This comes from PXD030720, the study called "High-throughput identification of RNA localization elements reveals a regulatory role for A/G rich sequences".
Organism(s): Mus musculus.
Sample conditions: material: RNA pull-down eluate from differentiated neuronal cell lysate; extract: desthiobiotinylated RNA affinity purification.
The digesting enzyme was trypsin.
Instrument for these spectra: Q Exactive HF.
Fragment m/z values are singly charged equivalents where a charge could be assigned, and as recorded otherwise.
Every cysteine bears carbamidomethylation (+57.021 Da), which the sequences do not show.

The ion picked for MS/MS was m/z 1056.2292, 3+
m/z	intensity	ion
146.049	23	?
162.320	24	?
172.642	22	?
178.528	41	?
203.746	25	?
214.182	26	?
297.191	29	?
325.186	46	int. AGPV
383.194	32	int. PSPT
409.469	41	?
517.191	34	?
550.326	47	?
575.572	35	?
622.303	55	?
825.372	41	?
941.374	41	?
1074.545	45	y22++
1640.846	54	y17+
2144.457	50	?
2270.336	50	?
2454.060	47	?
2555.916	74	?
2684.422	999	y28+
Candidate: ASAGPVPGAVVIAEGLHPSLPSPTGNSTPLGTSK
ID confidence: 0.60
Not ruled out: another sequence or form (prob. 0.40)
Precursor neutral mass: 3165.666 Da